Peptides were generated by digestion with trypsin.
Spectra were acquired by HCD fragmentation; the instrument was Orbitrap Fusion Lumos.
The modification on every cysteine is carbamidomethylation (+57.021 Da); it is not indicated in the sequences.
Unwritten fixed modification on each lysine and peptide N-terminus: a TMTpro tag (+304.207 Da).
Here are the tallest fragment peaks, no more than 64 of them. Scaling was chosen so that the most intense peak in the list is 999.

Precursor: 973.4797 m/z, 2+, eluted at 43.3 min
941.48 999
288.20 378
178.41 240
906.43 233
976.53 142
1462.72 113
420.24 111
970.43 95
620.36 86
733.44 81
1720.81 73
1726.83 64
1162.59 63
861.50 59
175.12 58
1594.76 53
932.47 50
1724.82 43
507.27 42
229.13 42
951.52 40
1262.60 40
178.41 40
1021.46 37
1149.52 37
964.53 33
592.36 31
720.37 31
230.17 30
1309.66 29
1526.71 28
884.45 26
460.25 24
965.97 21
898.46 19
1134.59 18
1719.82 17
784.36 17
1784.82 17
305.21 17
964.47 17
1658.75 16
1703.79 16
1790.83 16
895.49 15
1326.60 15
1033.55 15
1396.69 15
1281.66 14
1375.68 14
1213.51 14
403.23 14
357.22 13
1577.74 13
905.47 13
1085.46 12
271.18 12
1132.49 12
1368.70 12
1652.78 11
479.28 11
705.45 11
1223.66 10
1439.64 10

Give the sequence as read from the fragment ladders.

Charge 2+ and m/z 973.4797 put the neutral mass of the precursor at 1944.945 Da.

Beginning at water plus a proton (19.018), read the y ions from the C-terminus:
y1 175.12: +156.10 = R
y2 288.20: +113.08 = L/I
y3 403.23: +115.03 = D
y(n) 784.36: +381.13 = a gap (residues unknown)
y(n) 970.43: +186.07 = a gap that fits W, or A + D, or E + G (order open)
y(n) 1085.46: +115.03 = D
y(n) 1213.51: +128.05 = Q
y(n) 1326.60: +113.09 = L/I
y(n) 1526.71: +200.11 = a gap that fits L/I + S, or T + V (order open)
Last y ion to MH+: 419.24 = D with the terminal +304.21

b ladder, starting at 1.007 for a proton, read from the N-terminus:
b1 420.24: +419.23 = D with the terminal +304.21
b2 507.27: +87.03 = S
b3 620.36: +113.09 = L/I
b4 733.44: +113.08 = L/I
b5 861.50: +128.06 = Q
b6 976.53: +115.03 = D
b7 1033.55: +57.02 = G
b8 1162.59: +129.04 = E
b9 1309.66: +147.07 = F
b10 1396.69: +87.03 = S
b12 1658.75: +262.06 = a gap that fits D + M(+15.99) (order open)
The last b ion falls 269.19 short of MH+ minus water, which corresponds to a gap that fits L/I + R (order open)

Given the precursor mass, the b ion at 1396.69 and the y ion at 403.23 break bonds that are 147.04 apart: M(+15.99)

Record: peptide DSLLQDGEFSM[Oxidation]DLR, matched; mass 1944.942 Da, calculated. These steps cannot tell L from I.

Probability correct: 99%
Interpreted peaks: y1 175.12 | y2-17 271.18 | y2 288.20 | tag ion 305.21 | y3 403.23 | b1 420.24 | a2 479.28 | b2 507.27 | a3 592.36 | b3 620.36 | a4 705.45 | y6-64 720.37 | b4 733.44 | y6 784.36 | b5 861.50 | y8-64 906.43 | precursor-64^2 941.48 | precursor-18^2 964.47 | y8 970.43 | b6 976.53 | y9-64 1021.46 | b7 1033.55 | y9 1085.46 | a8 1134.59 | y10-64 1149.52 | b8 1162.59 | y10 1213.51 | y11-64 1262.60 | a9 1281.66 | b9 1309.66 | y11 1326.60 | a10 1368.70 | y12-64 1375.68 | b10 1396.69 | y13-64 1462.72 | y13 1526.71 | b12-64 1594.76 | b12 1658.75